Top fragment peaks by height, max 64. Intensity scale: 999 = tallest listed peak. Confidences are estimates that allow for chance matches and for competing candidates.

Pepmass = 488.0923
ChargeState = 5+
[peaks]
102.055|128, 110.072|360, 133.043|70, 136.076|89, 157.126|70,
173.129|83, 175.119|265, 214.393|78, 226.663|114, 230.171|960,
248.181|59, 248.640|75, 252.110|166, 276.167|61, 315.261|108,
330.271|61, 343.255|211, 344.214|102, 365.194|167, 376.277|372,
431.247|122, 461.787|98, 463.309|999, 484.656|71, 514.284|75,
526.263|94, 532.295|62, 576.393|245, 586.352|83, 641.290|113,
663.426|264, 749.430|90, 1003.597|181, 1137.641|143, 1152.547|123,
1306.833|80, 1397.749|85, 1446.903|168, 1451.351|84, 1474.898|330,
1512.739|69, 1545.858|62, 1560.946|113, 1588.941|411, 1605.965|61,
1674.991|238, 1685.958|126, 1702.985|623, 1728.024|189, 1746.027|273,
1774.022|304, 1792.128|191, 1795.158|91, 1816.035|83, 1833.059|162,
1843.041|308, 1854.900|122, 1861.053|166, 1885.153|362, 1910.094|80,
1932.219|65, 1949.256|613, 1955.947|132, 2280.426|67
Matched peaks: 230.171 [whole tag], 344.214 [b1], 376.277 [y1], 431.247 [b2], 463.309 [y2], 514.284 [b3-18], 532.295 [b3], 576.393 [y3], 586.352 [internal NK[+229.1629]N], 663.426 [y4], 1003.597 [b5], 1446.903 [a7], 1474.898 [b7], 1560.946 [a8], 1588.941 [b8], 1674.991 [a9], 1685.958 [b9-17], 1702.985 [b9], 1746.027 [a10], 1774.022 [b10], 1833.059 [a11], 1843.041 [b11-18], 1861.053 [b11]
Candidates:
* [+229.1629]-NSTNK[+229.1629]NK[+229.1629]NNASLSK[+229.1629] - 99%
Modifications: a TMT 6/10/11-plex tag on the N-terminus, a TMT 6/10/11-plex tag on K5, a TMT 6/10/11-plex tag on K7 and a TMT 6/10/11-plex tag on K14; Calculated monoisotopic mass: 2435.4268 Da; Mass error: -0.7 ppm; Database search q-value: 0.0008; Order taken from the database: N4-K5, N6-K7

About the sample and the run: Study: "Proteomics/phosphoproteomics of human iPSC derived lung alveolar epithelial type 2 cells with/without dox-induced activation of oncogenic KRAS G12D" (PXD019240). Species sampled: Homo sapiens. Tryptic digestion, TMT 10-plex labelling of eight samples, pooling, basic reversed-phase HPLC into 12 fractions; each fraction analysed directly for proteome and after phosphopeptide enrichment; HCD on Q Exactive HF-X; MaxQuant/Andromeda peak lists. Protease used: trypsin. For these measurements the instrument was Q Exactive HF-X. Fragments with a clear isotope pattern were recalculated as singly charged ions.